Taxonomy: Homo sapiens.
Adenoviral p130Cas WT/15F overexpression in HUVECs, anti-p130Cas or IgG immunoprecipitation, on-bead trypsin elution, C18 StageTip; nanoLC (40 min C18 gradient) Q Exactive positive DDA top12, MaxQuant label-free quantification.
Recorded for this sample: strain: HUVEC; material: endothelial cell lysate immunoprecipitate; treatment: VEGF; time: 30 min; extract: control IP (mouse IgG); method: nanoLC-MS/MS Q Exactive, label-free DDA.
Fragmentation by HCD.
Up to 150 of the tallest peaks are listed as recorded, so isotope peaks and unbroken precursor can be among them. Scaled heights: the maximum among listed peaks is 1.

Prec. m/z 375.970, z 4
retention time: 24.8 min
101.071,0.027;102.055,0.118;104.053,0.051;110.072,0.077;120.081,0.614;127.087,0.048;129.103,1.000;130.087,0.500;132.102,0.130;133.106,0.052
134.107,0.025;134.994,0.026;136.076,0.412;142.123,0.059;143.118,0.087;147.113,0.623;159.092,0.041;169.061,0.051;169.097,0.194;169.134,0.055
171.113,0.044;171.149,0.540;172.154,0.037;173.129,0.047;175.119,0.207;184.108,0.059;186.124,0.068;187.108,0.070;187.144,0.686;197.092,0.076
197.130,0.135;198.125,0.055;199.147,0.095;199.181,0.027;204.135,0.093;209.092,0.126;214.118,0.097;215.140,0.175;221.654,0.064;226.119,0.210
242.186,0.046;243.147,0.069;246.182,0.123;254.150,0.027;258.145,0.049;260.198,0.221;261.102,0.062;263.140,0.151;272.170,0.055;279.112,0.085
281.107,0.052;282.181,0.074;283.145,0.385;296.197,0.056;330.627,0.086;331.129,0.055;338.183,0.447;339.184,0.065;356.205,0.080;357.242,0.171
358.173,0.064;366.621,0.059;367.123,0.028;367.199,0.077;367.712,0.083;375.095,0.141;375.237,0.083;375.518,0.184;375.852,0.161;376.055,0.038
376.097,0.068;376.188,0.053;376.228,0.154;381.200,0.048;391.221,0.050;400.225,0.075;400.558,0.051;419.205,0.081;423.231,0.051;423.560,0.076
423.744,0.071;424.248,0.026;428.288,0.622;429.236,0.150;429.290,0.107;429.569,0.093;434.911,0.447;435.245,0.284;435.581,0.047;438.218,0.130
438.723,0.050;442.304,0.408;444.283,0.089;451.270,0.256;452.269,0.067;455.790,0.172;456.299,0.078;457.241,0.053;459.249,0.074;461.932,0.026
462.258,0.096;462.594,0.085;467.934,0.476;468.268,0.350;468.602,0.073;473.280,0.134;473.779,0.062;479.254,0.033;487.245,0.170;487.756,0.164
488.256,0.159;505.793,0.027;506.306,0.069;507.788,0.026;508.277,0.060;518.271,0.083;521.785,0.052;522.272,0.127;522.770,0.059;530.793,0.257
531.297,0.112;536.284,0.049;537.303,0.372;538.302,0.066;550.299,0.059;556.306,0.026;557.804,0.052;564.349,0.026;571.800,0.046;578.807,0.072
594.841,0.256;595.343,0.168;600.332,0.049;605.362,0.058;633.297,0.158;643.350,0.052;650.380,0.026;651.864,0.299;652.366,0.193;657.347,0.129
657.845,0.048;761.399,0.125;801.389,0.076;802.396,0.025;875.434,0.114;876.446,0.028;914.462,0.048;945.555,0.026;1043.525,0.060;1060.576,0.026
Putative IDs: {"VVNKDVFRDPALK": "99%"}
Modifications: none | Molecular formula: C68H113N19O19 | Share of listed intensity explained: 42%
Fragment matches:
120.081,immonium F
129.103,y1-H2O
130.087,y1-NH3
147.113,y1
171.149,a2
172.154,a2 iso1
199.147,b2
242.186,y2-H2O
260.198,y2
282.181,int PAL
358.173,int NKD
419.205,int FRD
423.744,y7(2+)
424.248,y7(2+) iso1
428.288,y4
429.290,y4 iso1
434.911,y11(3+)
435.245,y11(3+) iso1
435.581,y11(3+) iso2
457.241,int VNKD
467.934,y12(3+)
468.268,y12(3+) iso1
468.602,y12(3+) iso2
473.280,y8(2+)
473.779,y8(2+) iso1
518.271,int DVFR
521.785,y9-H2O(2+)
530.793,y9(2+)
531.297,y9(2+) iso1
556.306,b5
594.841,y10(2+)
595.343,y10(2+) iso1
643.350,y11-NH3(2+)
651.864,y11(2+)
652.366,y11(2+) iso1
945.555,y8
1060.576,y9